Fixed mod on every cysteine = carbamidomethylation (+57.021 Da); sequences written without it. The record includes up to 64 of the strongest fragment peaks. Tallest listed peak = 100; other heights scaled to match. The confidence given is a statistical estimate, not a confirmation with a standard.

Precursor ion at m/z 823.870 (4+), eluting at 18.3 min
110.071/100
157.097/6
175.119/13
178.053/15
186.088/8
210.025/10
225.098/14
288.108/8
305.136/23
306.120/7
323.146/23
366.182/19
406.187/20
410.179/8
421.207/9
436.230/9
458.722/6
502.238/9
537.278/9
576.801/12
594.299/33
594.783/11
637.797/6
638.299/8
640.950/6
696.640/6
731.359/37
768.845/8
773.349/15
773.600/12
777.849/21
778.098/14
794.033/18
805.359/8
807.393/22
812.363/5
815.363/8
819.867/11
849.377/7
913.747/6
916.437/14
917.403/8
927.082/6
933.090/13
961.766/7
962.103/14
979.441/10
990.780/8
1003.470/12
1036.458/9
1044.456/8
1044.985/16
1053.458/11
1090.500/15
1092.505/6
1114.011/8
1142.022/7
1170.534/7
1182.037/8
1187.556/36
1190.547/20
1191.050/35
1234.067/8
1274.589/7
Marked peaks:
- 175.119: y1
- 436.230: y4
- 537.278: y5
- 594.299: y6
- 731.359: y7
- 366.182: y7++
- 916.437: y9
- 458.722: y9++
- 1003.470: y10
- 502.238: y10++
- 1090.500: y11
- 1187.556: y12
- 1274.589: y13
- 637.797: y13++
- 1044.985: y22++
- 1142.022: y24++
- 1190.547: y25++
- 794.033: y25+++
- 1234.067: y26++
- 913.747: y29+++
- 961.766: y31+++
- 990.780: y32+++
- 1036.458: y33+++
- 186.088: b2
- 323.146: b3
- 410.179: b4
- 773.349: b16++
- 917.403: b20++
- 1053.458: b23++
- 421.207: y8-H2O++
- 1170.534: y12-NH3
- 1182.037: y25-NH3++
- 305.136: b3-H2O
- 306.120: b3-NH3
- 1044.456: b23-H2O++
- 225.098: int(HS)
- 110.071: imm. H
- 638.299: y13++ isotope
- 962.103: y31+++ isotope
- 1191.050: y25++ isotope
Interpretation: GQHSSGSGQSPGHGQRGSGSGQSPSSGQHGTGFGR
Assignment confidence: high, 99%
Chemical formula: C129H198N52O51
Calculated mass: 3291.4499 Da
Explained intensity: 71%
Cleavages seen: 20 of 34
Measured neutral mass: 3291.451 Da
Order not fixed by the main ion series: G1-Q2, S5-G6, S7-Q9, G12-H13, G14-R16, G17-S20, G21-Q22, G27-Q28, G32-G34

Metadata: Species listed for the study: Acyrthosiphon pisum and Mus musculus. The study introduces SDC-ACE, an enrichment method for S-palmitoylated peptides based on their co-precipitation with sodium deoxycholate under acidic conditions. It is applied to mouse brain, to six mouse tissues compared by TMTpro labelling, and to brains of diabetic db/db mice versus wild type. The sample: material: tissue membrane protein fraction (pooled TMT mix of six tissues); tmt channels: kidney, heart, brain, liver, brown adipose tissue, white adipose tissue (2 replicates each), tissue mixture; extract: SDC-ACE enriched de-palmitoylated peptides; method: TMTpro labelling, high pH RP fractionation, Orbitrap Exploris 480, HCD; fraction: high pH fraction 03. Enzymatic digestion was performed using trypsin. Fragmentation technique: HCD.